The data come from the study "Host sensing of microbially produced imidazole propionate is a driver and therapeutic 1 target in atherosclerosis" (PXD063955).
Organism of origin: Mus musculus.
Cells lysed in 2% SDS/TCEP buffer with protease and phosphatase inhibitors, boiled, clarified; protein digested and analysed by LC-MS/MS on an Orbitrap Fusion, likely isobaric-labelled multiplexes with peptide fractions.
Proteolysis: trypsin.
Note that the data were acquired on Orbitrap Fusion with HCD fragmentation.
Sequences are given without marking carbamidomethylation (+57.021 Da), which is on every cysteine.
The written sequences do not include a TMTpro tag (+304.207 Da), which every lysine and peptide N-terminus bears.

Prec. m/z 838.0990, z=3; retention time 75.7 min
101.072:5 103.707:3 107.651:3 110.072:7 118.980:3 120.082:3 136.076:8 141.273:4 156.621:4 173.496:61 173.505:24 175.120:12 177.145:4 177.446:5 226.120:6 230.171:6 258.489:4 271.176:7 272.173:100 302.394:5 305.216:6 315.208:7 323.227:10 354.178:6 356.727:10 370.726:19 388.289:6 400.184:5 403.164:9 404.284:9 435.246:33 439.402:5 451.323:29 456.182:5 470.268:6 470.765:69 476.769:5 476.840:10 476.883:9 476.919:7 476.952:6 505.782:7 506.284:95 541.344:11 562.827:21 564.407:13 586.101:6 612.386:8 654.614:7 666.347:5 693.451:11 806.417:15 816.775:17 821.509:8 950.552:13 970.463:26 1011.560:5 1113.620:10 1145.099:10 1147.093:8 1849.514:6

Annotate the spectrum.
175.120	y1
272.173	y2
970.463	y9
404.284	b1
541.344	b2
271.176	b2 2+
612.386	b3
370.726	b4 2+
435.246	b5 2+
470.765	b6 2+
1011.560	b7
506.284	b7 2+
562.827	b8 2+
400.184	y7-NH3 2+
816.775	p-CH4SO 3+
226.120	int. PGA
354.178	int. PGAQ
101.072	imm. Q
110.072	imm. H
305.216	intact tag

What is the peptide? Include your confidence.
VHAQEAAIIASM(ox)PGAQETDPR
Confidence in the match: 0.99
Competing matches: none in contention

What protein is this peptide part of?
Processing of 1, ribonuclease P/MRP family, (S. cerevisiae) (Pop1, Q8K205), residues 749 to 769.